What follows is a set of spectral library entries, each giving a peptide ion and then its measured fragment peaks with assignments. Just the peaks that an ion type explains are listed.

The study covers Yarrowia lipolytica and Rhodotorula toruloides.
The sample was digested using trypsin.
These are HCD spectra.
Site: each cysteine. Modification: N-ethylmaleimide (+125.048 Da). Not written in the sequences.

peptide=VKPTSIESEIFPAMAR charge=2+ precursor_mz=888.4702
1548.780, 55 y14
1451.724, 10 y13
1350.683, 19 y12
1263.647, 13 y11
1231.662, 5 b11
1150.562, 39 y10
1084.593, 4 b10
1021.520, 32 y9
1004.501, 3 y9-NH3
971.506, 4 b9
934.485, 9 y8
879.467, 10 precursor-H2O(2+)
838.943, 24 y15(2+)
805.442, 16 y7
774.895, 100 y14(2+)
692.360, 22 y6
626.390, 2 b6
615.298, 3 internal-PTSIES
545.289, 23 y5
528.266, 10 y5-NH3
399.228, 3 internal-PTSI
286.140, 4 internal-PTS
268.129, 4 internal-PTS-H2O
246.156, 2 y2
228.172, 9 b2
199.107, 4 internal-PT
181.097, 2 internal-PT-H2O
175.120, 4 y1
171.114, 2 internal-PT-CO
169.098, 3 internal-PA
Reliability: 0.99

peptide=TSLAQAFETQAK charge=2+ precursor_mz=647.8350
1106.581, 25 y10
993.500, 100 y9
976.467, 5 y9-NH3
922.462, 73 y8
905.436, 30 y8-NH3
904.453, 8 y8-H2O
794.404, 100 y7
723.367, 59 y6
638.828, 10 precursor-H2O(2+)
576.298, 21 y5
572.303, 9 b6
553.794, 6 y10(2+)
501.264, 5 b5
483.256, 5 b5-H2O
461.737, 4 y8(2+)
452.728, 10 y8-H2O(2+)
447.256, 22 y4
373.208, 20 b4
355.196, 6 b4-H2O
346.207, 5 y3
345.213, 5 a4
329.181, 4 y3-NH3
328.195, 3 y3-H2O
313.187, 6 internal-LAQ
302.170, 26 b3
284.160, 57 b3-H2O
277.119, 3 internal-FE
218.149, 6 y2
201.122, 5 y2-NH3
200.102, 8 internal-AQ
189.086, 22 b2
185.128, 7 internal-LA
171.076, 8 b2-H2O
161.091, 14 a2
157.133, 5 internal-LA-CO
147.112, 10 y1
130.086, 5 y1-NH3
129.101, 8 y1-H2O
120.080, 5 Imm-F
Reliability: 0.99